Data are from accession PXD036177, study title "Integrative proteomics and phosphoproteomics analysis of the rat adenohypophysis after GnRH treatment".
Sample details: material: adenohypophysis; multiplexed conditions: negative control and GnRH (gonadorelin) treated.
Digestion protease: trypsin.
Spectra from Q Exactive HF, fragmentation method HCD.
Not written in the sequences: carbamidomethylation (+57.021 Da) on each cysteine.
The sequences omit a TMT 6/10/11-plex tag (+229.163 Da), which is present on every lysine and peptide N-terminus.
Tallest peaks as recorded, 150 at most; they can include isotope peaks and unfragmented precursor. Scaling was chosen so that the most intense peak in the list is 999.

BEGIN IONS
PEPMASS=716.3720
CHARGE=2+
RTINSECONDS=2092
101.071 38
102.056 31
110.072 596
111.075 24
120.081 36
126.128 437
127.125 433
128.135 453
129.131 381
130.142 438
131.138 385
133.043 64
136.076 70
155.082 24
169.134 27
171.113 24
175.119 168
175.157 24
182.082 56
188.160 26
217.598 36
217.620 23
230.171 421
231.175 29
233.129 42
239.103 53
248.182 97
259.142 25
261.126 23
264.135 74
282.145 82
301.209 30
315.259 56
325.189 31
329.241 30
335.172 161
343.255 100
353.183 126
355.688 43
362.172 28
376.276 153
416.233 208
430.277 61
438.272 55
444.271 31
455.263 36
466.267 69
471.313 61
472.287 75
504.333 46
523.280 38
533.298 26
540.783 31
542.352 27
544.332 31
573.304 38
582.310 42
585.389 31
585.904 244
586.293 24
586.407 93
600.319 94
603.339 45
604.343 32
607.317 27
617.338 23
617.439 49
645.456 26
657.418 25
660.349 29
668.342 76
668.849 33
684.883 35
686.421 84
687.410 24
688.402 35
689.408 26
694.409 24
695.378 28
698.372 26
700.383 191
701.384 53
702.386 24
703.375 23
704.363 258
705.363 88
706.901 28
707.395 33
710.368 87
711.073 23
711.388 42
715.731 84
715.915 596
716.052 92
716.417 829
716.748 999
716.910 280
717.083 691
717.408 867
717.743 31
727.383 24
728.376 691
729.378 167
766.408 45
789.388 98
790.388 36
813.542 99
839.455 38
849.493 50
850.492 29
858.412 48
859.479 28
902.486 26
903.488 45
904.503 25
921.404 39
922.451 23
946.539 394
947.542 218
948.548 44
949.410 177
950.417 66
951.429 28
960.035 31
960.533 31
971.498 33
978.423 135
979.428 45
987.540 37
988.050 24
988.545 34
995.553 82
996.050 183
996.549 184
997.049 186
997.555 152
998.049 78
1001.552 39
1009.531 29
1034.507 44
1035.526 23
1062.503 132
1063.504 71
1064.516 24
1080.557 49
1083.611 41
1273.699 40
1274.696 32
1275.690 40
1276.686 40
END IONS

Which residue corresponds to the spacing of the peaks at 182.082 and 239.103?
gap=57.021; residue=glycine (G); residue mass=57.021

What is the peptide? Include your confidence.
1. ADPSQPPSALGY (99%)

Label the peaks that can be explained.
182.082 y1, 239.103 y2, 607.317 y6, 704.363 y7, 301.209 b1, 416.233 b2, 600.319 b4, 728.376 b5, 1009.531 b8, 1080.557 b9, 582.310 b4-H2O, 710.368 b5-H2O, 700.383 a5, 264.135 int PPS-H2O, 282.145 int PPS, 353.183 int PPSA, 466.267 int PPSAL, 101.071 Imm-Q, 136.076 Imm-Y, 230.171 whole tag, 126.128 reporter ion, 127.125 reporter ion, 128.135 reporter ion, 129.131 reporter ion, 130.142 reporter ion, 131.138 reporter ion, 231.175 whole tag iso1, 701.384 a5 iso1, 702.386 a5 iso2, 705.363 y7 iso1, 729.378 b5 iso1

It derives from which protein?
Glutamyl aminopeptidase (Enpep, P50123), residues 558 to 569.

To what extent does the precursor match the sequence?
m/z calculated: 716.3695. Resulting error: +3.5 ppm.

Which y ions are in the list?
y1, y2, y6 and y7.